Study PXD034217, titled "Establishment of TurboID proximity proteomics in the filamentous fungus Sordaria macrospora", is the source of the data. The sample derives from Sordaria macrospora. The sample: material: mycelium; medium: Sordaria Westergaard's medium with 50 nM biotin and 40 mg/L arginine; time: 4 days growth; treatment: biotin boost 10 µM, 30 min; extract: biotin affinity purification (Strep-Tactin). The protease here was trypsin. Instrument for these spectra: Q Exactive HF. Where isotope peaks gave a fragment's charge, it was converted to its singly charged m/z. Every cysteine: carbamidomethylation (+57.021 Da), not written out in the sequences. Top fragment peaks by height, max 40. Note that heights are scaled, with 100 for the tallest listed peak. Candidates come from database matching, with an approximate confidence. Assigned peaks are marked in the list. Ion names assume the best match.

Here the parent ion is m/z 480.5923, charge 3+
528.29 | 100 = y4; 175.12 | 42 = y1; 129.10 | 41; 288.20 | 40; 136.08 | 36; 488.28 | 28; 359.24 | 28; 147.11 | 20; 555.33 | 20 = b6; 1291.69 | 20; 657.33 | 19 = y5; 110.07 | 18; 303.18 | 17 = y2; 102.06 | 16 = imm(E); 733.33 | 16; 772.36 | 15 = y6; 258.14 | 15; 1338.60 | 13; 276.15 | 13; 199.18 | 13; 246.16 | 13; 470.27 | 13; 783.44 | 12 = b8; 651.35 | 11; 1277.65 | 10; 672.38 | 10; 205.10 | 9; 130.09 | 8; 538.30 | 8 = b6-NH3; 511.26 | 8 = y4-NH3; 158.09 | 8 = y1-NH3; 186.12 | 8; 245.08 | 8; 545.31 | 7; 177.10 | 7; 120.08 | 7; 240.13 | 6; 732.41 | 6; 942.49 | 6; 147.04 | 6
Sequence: KLANAGLDEPQQR (99%)
Modifications: none; Chemical formula: C60H102N20O21; Monoisotopic mass: 1438.7528 Da; Mass error: +1.5 ppm; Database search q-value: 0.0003; Source protein: Eukaryotic translation initiation factor 3 subunit M (SMACR_00633, A0A8S8ZYU7); Protein's organism: Sordaria macrospora